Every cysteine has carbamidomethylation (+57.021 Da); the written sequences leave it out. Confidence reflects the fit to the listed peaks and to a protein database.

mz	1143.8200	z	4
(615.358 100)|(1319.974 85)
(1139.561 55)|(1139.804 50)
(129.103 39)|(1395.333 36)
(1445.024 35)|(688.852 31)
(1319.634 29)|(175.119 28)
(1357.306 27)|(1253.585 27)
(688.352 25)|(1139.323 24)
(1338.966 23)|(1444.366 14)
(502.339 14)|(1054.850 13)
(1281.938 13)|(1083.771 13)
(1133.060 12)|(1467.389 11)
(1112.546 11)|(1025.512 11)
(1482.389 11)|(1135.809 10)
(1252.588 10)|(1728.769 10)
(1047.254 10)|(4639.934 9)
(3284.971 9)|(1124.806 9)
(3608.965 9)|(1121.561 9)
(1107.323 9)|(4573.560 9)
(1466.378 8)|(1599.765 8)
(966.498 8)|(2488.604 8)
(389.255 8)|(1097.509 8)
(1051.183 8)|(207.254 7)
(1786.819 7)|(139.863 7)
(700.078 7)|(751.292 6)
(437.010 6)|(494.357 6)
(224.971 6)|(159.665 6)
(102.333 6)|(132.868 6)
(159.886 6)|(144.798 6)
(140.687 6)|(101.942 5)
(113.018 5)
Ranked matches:
- KLFIGGLSFETTDESLRSHFEQWGTLTDCVVMRDPNTKR as its M+1 isotope | 0.60
Observed mass: 4571.251 Da (M+1 peak)
Fragment assignments:
175.119 y1
615.358 y5
688.352 y11++
1054.850 y26+++
1252.588 y31+++
1357.306 y35+++
389.255 b3
502.339 b4
1319.634 b34+++
1466.378 b38+++
1139.323 prec-NH3++++
688.852 y11++ isotope
1319.974 b34+++ isotope

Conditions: Sample from Homo sapiens. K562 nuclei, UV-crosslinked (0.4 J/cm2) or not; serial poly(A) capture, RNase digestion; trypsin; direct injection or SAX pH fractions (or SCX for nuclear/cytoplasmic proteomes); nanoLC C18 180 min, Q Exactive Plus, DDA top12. Sample details: strain: K562; material: cytoplasmic fraction; extract: total protein; method: nanoLC-MS/MS Q Exactive Plus, data-dependent; fraction: unfractionated. Proteins were cut into peptides with trypsin. Fragmented by HCD.